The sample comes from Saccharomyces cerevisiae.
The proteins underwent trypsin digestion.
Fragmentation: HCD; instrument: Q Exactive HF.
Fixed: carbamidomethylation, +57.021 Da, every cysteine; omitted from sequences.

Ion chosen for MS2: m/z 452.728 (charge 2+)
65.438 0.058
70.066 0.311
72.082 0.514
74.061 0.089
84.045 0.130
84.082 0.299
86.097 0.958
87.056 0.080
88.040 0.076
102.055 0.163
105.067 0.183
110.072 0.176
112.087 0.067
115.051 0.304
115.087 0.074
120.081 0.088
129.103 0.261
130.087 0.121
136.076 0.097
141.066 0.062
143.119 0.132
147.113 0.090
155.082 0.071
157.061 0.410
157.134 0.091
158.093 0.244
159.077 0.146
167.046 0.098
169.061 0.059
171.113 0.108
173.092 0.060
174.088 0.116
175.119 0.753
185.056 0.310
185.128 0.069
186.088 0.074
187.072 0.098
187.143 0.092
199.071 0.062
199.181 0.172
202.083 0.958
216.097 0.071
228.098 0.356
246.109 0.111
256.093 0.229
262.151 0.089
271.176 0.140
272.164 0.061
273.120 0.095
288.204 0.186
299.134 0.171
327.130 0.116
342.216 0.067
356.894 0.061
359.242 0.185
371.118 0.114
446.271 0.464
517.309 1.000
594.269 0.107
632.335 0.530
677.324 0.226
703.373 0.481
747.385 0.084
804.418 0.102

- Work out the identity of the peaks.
  y1+ = 175.119, y2+ = 288.204, y3+ = 359.242, y4+ = 446.271, y5+ = 517.309, y6+ = 632.335, y7+ = 703.373, b2+ = 202.083, b3+ = 273.120, y1-NH3+ = 158.093, y2-NH3+ = 271.176, y3-NH3+ = 342.216, b2-NH3+ = 185.056, b3-NH3+ = 256.093, b4-NH3+ = 371.118, a2+ = 174.088, int AS-H2O = 141.066, int AL-CO = 157.134, int AS = 159.077, int AL = 185.128, int NA = 186.088, int AD = 187.072, imm L/I = 86.097, imm N = 87.056, imm D = 88.040, imm R-NH3 = 112.087

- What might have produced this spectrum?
  SNADASALR (0.99)

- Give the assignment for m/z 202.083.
  m/z 202.083, ion b2+, the first 2 residues (SN), charge 1+.

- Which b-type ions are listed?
  b2 and b3.

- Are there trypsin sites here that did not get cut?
  No site was missed.